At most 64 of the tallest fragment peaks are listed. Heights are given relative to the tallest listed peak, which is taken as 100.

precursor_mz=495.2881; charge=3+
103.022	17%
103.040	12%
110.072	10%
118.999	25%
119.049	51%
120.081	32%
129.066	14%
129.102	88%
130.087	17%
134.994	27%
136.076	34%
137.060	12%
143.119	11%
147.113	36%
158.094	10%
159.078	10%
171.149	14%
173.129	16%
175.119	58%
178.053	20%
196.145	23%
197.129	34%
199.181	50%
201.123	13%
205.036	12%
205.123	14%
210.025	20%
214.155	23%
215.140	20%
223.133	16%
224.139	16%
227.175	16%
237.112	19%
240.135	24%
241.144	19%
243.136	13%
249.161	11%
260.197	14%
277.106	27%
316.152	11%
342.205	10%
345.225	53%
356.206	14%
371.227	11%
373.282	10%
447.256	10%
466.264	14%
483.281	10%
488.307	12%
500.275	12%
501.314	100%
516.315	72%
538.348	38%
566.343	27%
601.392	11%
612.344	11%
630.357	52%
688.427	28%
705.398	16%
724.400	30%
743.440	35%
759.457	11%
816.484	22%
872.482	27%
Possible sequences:
* QIIEKELEGVGIR (prob. 99%)
Modifications: none
Theoretical neutral mass: 1482.8406 Da
Share of listed intensity explained: 27%
Cleavages seen: 6 of 12
Protein match: Ribosome-interacting GTPase 1 (RBG1, P39729)
Location: 160-172
Taxon: Saccharomyces cerevisiae
Measured neutral mass: 1482.842 Da
Identified fragments: {"501.314": "y5", "175.119": "y1", "345.225": "y3", "630.357": "y6", "743.440": "y7", "872.482": "y8", "214.155": "a2", "224.139": "b2-H2O", "466.264": "b4-H2O", "500.275": "IEKE internal", "371.227": "IEK internal", "612.344": "y6-H2O", "158.094": "y1-NH3"}

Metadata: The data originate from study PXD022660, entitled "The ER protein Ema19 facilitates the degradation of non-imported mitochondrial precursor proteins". Species listed for the study: Chlamydomonas reinhardtii and Saccharomyces cerevisiae. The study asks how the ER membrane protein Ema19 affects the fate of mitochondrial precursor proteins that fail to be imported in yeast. Digestion was done with trypsin. Recorded on Q Exactive HF. Note that fragments of known charge are reported as if singly charged.